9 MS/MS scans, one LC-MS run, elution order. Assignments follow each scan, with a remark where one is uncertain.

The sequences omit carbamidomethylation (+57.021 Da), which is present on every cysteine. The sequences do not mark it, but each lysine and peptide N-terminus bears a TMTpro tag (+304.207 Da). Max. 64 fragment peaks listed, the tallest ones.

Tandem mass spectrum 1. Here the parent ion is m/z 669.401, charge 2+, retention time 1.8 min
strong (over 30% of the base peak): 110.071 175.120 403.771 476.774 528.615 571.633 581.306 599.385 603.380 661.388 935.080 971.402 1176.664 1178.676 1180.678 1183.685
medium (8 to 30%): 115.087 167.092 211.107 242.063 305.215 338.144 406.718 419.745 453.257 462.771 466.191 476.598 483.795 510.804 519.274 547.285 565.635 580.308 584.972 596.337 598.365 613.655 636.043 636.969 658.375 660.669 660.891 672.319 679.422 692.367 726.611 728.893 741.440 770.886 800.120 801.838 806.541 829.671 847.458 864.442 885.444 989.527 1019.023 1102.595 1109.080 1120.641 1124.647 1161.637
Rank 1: GLQHPNIVR (prob. 90%)
Fragment matches: 110.071 = immonium H; 175.120 = y1; 305.215 = cleaved tag; 598.365 = y5; 603.380 = b3; 660.891 = prec-NH3^2+

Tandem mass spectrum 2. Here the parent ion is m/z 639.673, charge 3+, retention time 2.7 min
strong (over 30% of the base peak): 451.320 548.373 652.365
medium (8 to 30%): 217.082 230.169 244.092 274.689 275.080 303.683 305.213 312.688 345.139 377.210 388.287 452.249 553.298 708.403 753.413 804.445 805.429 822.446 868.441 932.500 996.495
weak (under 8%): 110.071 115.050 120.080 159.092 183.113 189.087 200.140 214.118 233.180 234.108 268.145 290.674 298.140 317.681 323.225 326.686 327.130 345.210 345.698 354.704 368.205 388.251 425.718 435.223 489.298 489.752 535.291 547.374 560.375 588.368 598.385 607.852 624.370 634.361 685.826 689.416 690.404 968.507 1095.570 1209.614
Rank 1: M(ox)TVTDQVNCPK (prob. 99%)
Fragment matches: 189.087 = internal-TD-CO; 214.118 = internal-VN; 217.082 = internal-TD; 244.092 = internal-DQ; 274.689 = y2^2+; 275.080 = internal-NC; 305.213 = cleaved tag; 327.130 = internal-TDQ-H2O; 345.139 = internal-TDQ; 354.704 = y3^2+; 451.320 = y1; 452.249 = b1; 489.298 = b2-CH4SO; 535.291 = b2-H2O; 548.373 = y2; 553.298 = b2; 588.368 = b3-CH4SO; 624.370 = a3; 634.361 = b3-H2O; 652.365 = b3; 689.416 = b4-CH4SO; 708.403 = y3; 753.413 = b4; 804.445 = b5-CH4SO; 822.446 = y4; 868.441 = b5; 932.500 = b6-CH4SO; 968.507 = a6; 996.495 = b6; 1095.570 = b7; 1209.614 = b8

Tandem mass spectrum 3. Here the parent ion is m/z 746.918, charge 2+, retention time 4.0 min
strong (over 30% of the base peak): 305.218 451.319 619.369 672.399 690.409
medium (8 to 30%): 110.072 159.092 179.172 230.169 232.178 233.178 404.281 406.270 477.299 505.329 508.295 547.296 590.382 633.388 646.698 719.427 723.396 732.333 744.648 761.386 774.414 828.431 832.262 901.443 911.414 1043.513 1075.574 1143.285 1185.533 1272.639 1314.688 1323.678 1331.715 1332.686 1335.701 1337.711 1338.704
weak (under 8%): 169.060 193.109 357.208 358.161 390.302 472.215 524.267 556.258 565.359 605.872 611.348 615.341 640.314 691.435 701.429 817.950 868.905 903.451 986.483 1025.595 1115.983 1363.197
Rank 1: TALEYCK (prob. 90%)
Fragment matches: 451.319 = y1; 477.299 = b2; 590.382 = b3; 611.348 = y2; 691.435 = a4; 719.427 = b4; 774.414 = y3; 903.451 = y4

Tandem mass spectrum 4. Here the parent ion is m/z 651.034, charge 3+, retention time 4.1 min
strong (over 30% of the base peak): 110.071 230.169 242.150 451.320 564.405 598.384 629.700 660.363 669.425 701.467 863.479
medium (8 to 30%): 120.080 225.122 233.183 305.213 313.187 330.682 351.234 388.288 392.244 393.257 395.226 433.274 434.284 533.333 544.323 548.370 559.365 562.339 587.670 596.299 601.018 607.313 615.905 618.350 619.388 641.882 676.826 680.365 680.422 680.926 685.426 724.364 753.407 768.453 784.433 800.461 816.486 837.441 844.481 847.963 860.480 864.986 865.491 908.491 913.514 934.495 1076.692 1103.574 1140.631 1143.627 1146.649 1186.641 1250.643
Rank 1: SGM(ox)QIALNDHLK (prob. 99%)
Fragment matches: 110.071 = immonium H; 305.213 = cleaved tag; 313.187 = internal-QIA; 351.234 = y3^2+; 392.244 = b1; 451.320 = y1; 564.405 = y2; 596.299 = b3; 629.700 = prec-CH4SO^3+; 660.363 = b4-CH4SO; 701.467 = y3; 724.364 = b4; 816.486 = y4; 837.441 = b5; 844.481 = b6-CH4SO; 908.491 = b6; 913.514 = y5-NH3; 1186.641 = b9-CH4SO; 1250.643 = b9

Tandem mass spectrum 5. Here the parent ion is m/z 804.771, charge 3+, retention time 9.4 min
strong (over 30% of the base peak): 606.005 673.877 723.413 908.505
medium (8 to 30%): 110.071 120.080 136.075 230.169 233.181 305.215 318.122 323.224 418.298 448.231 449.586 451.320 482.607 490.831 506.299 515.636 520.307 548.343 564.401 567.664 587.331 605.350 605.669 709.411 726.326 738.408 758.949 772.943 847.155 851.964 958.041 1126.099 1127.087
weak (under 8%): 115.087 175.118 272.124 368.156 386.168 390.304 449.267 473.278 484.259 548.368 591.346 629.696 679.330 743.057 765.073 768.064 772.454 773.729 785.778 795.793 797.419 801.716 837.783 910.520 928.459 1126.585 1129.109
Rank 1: SGAAFYATEDDRFILK (prob. 90%)
Fragment matches: 120.080 = immonium F; 136.075 = immonium Y; 305.215 = cleaved tag; 449.267 = b2; 451.320 = y1; 490.831 = y5^2+; 520.307 = b3; 548.343 = y6^2+; 564.401 = y2; 591.346 = b4; 738.408 = b5

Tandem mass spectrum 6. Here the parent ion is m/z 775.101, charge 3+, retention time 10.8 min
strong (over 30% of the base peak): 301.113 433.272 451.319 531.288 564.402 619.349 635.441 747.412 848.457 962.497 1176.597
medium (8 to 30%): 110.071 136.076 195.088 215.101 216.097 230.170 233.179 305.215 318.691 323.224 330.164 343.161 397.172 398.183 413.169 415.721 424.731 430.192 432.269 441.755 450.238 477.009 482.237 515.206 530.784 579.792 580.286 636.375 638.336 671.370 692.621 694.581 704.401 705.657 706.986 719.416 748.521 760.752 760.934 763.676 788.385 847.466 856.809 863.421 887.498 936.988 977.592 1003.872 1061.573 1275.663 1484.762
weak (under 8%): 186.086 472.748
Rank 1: QWQTNVDVANDLALK (prob. 99%)
Fragment matches: 186.086 = internal-AN; 215.101 = internal-VD; 216.097 = internal-TN; 301.113 = internal-AND; 305.215 = cleaved tag; 343.161 = internal-NDL; 430.192 = internal-TNVD; 433.272 = b1; 451.319 = y1; 564.402 = y2; 619.349 = b2; 635.441 = y3; 719.416 = a3; 747.412 = b3; 748.521 = y4; 848.457 = b4; 962.497 = b5; 977.592 = y6; 1061.573 = b6; 1176.597 = b7; 1275.663 = b8

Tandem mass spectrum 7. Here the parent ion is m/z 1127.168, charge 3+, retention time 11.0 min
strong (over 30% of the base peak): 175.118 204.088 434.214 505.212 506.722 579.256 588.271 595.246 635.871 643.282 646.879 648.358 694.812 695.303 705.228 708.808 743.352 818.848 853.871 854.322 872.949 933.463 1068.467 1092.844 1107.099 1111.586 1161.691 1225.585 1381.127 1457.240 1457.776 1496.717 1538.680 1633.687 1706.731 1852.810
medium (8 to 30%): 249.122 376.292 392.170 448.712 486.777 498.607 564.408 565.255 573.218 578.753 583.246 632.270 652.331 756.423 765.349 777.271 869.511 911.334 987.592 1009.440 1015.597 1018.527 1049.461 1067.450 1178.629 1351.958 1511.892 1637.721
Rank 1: YCEHDFQMLFAPCCHQCGEFIIGR (prob. 60%) / another sequence or form (prob. 40%)
Fragment matches: 175.118 = y1; 578.753 = b6^2+; 933.463 = y8-H2O; 1009.440 = b5; 1633.687 = y13

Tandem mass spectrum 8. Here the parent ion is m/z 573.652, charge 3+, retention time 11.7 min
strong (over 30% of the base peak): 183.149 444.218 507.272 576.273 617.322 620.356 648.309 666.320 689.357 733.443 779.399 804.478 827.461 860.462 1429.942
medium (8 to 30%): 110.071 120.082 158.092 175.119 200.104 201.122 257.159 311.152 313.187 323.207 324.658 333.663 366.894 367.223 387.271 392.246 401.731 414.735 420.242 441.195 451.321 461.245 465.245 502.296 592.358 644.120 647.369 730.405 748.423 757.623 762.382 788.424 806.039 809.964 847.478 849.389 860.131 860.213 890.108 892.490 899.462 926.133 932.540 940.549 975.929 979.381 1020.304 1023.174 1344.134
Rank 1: CNSLLPLDDIVR (prob. 99%)
Fragment matches: 158.092 = y1-NH3; 175.119 = y1; 257.159 = y2-NH3; 387.271 = y3; 441.195 = internal-PLDD; 465.245 = b1; 502.296 = y4; 617.322 = y5; 648.309 = b3-H2O; 666.320 = b3; 730.405 = y6; 762.382 = b4-NH3; 779.399 = b4; 827.461 = y7; 892.490 = b5; 940.549 = y8

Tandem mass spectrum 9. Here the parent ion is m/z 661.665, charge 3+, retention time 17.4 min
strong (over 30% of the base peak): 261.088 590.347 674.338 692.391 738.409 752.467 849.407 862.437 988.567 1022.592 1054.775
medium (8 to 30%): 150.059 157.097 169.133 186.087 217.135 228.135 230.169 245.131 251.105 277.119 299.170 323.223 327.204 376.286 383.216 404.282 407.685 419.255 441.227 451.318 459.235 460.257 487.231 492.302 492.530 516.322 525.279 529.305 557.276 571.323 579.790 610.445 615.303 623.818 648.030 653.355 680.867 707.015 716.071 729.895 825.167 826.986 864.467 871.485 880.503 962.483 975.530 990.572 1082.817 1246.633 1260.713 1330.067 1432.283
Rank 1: NNSNDIVNAIMELTM (prob. 90%)
Fragment matches: 150.059 = y1; 251.105 = y2; 419.255 = b1; 849.407 = b5; 962.483 = b6; 1246.633 = b9

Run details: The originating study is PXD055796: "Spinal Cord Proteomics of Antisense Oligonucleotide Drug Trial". The sample was sourced from Homo sapiens. Post-mortem spinal cord tissue from C9orf72 ALS patients treated with the antisense oligonucleotide BIIB078, untreated C9orf72 ALS cases and controls was profiled by global proteomics to assess target engagement and proteome changes. Samples were TMT-multiplexed in two batches, each fractionated offline by high-pH reversed-phase chromatography. Recorded for this sample: run type: fraction series; material: spinal cord tissue; extract: high-pH reversed-phase peptide fraction; fraction: 87. Digestion of the proteins employed trypsin. Fragmentation by HCD; spectra measured on Orbitrap Astral.